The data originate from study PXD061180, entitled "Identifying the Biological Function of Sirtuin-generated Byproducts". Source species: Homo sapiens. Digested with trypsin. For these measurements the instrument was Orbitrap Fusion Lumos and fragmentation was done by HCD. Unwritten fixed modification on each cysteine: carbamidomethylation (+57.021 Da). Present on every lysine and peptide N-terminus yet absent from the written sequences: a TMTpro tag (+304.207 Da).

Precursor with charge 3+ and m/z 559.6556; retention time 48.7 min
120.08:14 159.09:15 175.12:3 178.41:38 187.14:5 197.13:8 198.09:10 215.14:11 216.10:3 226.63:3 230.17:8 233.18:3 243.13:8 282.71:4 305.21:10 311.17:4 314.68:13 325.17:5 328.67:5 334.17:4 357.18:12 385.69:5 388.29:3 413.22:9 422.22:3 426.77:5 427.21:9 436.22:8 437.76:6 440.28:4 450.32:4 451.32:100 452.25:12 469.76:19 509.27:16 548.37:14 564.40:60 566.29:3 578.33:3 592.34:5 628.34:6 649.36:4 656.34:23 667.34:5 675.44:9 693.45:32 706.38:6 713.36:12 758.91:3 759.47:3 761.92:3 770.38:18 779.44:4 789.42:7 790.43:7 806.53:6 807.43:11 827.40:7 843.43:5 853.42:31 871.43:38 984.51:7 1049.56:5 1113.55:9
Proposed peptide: M[Oxidation]GFGGTLEIK
Confidence: very high
PTMs: oxidation on M1 | Formula: C63[13C]14H127N13[15N]4O21S | Calculated mass: 1675.9464 Da | Error: -0.9 ppm | Bonds covered: 9 of 9 | Source protein: Protein transport protein Sec23A (SEC23A, Q15436) | Position in protein: 400-409 | Order not shown by the fragments: none
Peak identities: 120.08 -> imm. F, 187.14 -> internal TL-CO, 197.13 -> internal TL-H2O, 198.09 -> internal GGT-H2O, 215.14 -> internal TL, 216.10 -> internal GGT, 243.13 -> internal LE, 282.71 -> y2(2+), 305.21 -> cleaved tag, 451.32 -> y1, 452.25 -> b1, 509.27 -> b2, 564.40 -> y2, 592.34 -> b3-CH4SO, 628.34 -> a3, 649.36 -> b4-CH4SO, 656.34 -> b3, 675.44 -> y3-H2O, 693.45 -> y3, 706.38 -> b5-CH4SO, 713.36 -> b4, 770.38 -> b5, 806.53 -> y4, 807.43 -> b6-CH4SO, 843.43 -> a6, 853.42 -> b6-H2O, 871.43 -> b6, 984.51 -> b7, 1049.56 -> b8-CH4SO, 1113.55 -> b8